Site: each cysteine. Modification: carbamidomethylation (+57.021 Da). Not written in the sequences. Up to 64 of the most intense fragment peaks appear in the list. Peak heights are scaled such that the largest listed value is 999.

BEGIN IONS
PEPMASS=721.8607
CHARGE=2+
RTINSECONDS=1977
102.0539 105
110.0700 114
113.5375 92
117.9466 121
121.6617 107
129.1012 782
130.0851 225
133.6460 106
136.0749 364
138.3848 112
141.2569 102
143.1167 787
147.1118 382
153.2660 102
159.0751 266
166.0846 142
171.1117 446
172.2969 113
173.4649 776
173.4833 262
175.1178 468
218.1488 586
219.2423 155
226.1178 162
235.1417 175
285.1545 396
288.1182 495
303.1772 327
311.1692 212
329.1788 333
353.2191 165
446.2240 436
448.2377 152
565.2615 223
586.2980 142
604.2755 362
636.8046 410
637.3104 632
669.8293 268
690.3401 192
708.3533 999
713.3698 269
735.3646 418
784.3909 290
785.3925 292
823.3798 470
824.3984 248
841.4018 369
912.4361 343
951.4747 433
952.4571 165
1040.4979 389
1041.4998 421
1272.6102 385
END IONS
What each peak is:
m/z 147.1118: y1 +K
m/z 218.1488: y2 +A
m/z 448.2377: y4 +TE
m/z 708.3533: y6 +PY
m/z 823.3798: y7 +D
m/z 951.4747: y8 +K
m/z 1272.6102: y11 +TGY
m/z 636.8046: y11^2
m/z 171.1117: b2 +AV
m/z 329.1788: b4 +TG
m/z 735.3646: b7 +YKD
m/z 129.1012: y1-18
m/z 130.0851: y1-17
m/z 690.3401: y6-18
m/z 311.1692: b4-18
m/z 143.1167: a2
m/z 159.0751: internal TG
m/z 102.0539: imm E
m/z 136.0749: imm Y
m/z 637.3104: y11^2 isotope
Likeliest peptide: AVTGYKDPYTEAK
Confidence: 99%
Mods: none
Molecular formula: C65H99N15O22
Theoretical neutral mass: 1441.7089 Da
Mass error: -1.4 ppm
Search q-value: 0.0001
Precursor neutral mass: 1441.707 Da

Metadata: Taxon: Labeo rohita. Sample conditions: material: intestine tissue; treatment: vehicle (PBS injection); time: 48 hours post infection. Enzyme: trypsin. Fragmentation by HCD; spectra measured on Orbitrap Fusion.